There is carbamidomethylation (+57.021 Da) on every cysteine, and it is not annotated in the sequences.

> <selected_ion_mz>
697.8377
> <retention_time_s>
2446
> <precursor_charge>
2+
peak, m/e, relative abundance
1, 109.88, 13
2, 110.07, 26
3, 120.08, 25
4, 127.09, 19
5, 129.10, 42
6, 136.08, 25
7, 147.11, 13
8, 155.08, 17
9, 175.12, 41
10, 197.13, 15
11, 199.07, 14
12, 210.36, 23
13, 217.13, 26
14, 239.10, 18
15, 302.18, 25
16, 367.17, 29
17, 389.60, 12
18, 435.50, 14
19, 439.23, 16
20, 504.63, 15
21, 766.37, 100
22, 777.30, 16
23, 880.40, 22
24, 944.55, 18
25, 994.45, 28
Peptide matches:
1. VGPFNNPTETYR: strong
Elemental formula: C62H91N17O20 | Bond coverage: 5 of 11 | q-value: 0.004 | Taxon: Phaeodactylum tricornutum | Observed mass: 1393.661 Da | Order taken from the database: V1-F4, P7-E9, T10-Y11
Peaks accounted for: F immonium (120.08); internal GP-CO (127.09); a2 (129.10); Y immonium (136.08); internal GP (155.08); y1 (175.12); y3 (439.23); y6 (766.37); y7 (880.40); y8 (994.45)

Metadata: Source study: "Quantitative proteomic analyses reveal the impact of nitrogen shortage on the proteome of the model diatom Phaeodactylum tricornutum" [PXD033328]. The sample was sourced from Phaeodactylum tricornutum. Recorded for this sample: strain: Pt1 CCMP2561; material: cells; time: 7 days. The proteins were cleaved with trypsin. Instrument: Q Exactive HF, HCD.